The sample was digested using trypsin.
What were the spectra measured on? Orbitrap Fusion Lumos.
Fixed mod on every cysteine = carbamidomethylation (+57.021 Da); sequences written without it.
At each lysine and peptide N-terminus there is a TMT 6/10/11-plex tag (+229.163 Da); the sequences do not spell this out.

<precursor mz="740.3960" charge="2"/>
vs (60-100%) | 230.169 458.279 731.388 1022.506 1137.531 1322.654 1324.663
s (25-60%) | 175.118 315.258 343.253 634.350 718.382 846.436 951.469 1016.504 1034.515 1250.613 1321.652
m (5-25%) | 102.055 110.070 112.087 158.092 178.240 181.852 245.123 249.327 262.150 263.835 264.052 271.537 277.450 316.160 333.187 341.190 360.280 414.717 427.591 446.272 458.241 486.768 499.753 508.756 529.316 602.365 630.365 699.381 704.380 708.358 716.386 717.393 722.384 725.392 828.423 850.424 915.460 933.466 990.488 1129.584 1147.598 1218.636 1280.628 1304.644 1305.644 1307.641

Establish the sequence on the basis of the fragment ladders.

For the precursor at m/z 740.3960 in charge state 2+, the neutral mass is 1478.777 Da.

Reading from the C-terminal end, the y series starts at water plus a proton (19.018):
y1 175.118: +156.100 = R
y2 262.150: +87.032 = S
y3 333.187: +71.037 = A
y4 446.272: +113.085 = L/I
y6 634.350: +188.078 = a gap, perhaps G + M, or S + T
y8 850.424: +216.074 = a gap, perhaps D + T, or E + S
y9 951.469: +101.045 = T
y10 1022.506: +71.037 = A
y11 1137.531: +115.025 = D
Last y -> MH+ (whole peptide): 342.25 = L/I with the terminal +229.16

b series read N-terminus first; origin at a proton (1.007):
b1 343.253: +342.246 = L/I with the terminal +229.16
b2 458.279: +115.026 = D
b3 529.316: +71.037 = A
b4 630.365: +101.049 = T
b5 717.393: +87.028 = S
b6 846.436: +129.043 = E
b7 933.466: +87.030 = S
b8 1034.515: +101.049 = T
b9 1147.598: +113.083 = L/I
b10 1218.636: +71.038 = A
Remaining mass between the last b ion and MH+ - H2O: 243.14 = a gap, perhaps R + S

The match is the peptide IDATSESTLASR. Its calculated mass is 1478.778 Da. Note that the steps do not separate L from I.

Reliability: 99%
Fragment annotation:
230.169 tag ion
1022.506 y10
458.279 b2
1137.531 y11
731.388 p-H2O²⁺
1034.515 b8
1016.504 b8-H2O
175.118 y1
343.253 b1
634.350 y6
315.258 a1
846.436 b6
951.469 y9
630.365 b4
529.316 b3
915.460 b7-H2O
850.424 y8
1218.636 b10
1147.598 b9
717.393 b5
933.466 b7
699.381 b5-H2O
1129.584 b9-H2O
316.160 y3-NH3
158.092 y1-NH3
245.123 y2-NH3
262.150 y2
333.187 y3
828.423 b6-H2O
602.365 a4
446.272 y4
112.087 imm. R-NH3
102.055 imm. E